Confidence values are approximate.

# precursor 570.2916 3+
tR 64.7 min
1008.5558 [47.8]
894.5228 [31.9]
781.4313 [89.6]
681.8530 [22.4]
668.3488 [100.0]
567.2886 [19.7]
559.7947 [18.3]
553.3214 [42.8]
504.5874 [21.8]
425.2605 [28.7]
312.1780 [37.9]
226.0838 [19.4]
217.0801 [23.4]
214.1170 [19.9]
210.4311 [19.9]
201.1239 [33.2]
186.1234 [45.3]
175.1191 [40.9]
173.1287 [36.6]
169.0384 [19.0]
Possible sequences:
#1 LSEENQNLLDQIHR, 99%
Molecular formula: C71H117N23O26 | Theoretical neutral mass: 1707.8540 Da | Mass error: -0.6 ppm | Intensity explained: 71% | Backbone bonds with an ion: 9 of 13 | Protein match: Leucine-rich repeat flightless-interacting protein 2 (RvY_16387-1, A0A1D1W2L9) | Location: 266-279 | Observed mass: 1707.853 Da
Interpreted peaks: 175.1191 [y1+], 312.1780 [y2+], 425.2605 [y3+], 553.3214 [y4+], 668.3488 [y5+], 781.4313 [y6+], 894.5228 [y7+], 1008.5558 [y8+], 201.1239 [b2+], 173.1287 [a2+], 217.0801 [internal SE]

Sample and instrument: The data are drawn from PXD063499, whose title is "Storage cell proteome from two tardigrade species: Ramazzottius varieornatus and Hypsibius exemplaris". The study's record names Ramazzottius varieornatus and Hypsibius exemplaris. Sample conditions: material: storage cells; treatment: starved 48 h. The proteins had been digested by trypsin. Instrument: Orbitrap Exploris 480; fragmentation: HCD.